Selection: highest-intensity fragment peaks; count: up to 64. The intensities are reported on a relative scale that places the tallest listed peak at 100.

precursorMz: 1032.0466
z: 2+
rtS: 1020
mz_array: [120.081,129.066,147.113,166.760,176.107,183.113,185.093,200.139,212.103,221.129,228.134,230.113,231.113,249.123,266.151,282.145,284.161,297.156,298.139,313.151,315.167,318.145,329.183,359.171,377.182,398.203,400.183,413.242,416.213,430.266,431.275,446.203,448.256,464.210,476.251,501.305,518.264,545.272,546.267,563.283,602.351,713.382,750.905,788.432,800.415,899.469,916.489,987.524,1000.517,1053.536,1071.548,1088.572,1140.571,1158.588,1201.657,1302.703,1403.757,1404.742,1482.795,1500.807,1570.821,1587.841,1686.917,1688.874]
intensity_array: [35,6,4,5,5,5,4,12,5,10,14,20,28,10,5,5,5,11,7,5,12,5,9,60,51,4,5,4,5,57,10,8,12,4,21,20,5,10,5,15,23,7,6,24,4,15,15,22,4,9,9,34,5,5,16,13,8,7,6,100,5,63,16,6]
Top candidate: FTQVSPTTLTAQWTAPSVK
ID confidence: 0.99
Elemental formula: C94H147N23O29 | Monoisotopic mass: 2062.0735 Da | Bond coverage: 15 of 18 | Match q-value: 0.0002 | Neutral mass: 2062.079 Da
Assignments:
120.081	immonium F
147.113	y1
185.093	internal-SP
200.139	internal-QV-28
212.103	internal-TQ-18
221.129	a2
228.134	internal-QV
230.113	internal-TQ
231.113	b2-18
249.123	b2
266.151	internal-VSP-18
284.161	internal-VSP
297.156	internal-QVS-18
315.167	internal-QVS
329.183	internal-TQV
359.171	b3-18
377.182	b3
413.242	y4-17
416.213	internal-TQVS
430.266	y4
448.256	a4
476.251	b4
501.305	y5
545.272	b5-18
563.283	b5
602.351	y6
750.905	y14^2
788.432	y7
899.469	y8-17
916.489	y8
987.524	y9
1071.548	y10-17
1088.572	y10
1201.657	y11
1302.703	y12
1403.757	y13
1482.795	y14-18
1500.807	y14
1570.821	y15-17
1587.841	y15
1686.917	y16

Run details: Sample details: strain: H9c2. The digest was prepared with trypsin. MS/MS fragmentation: HCD.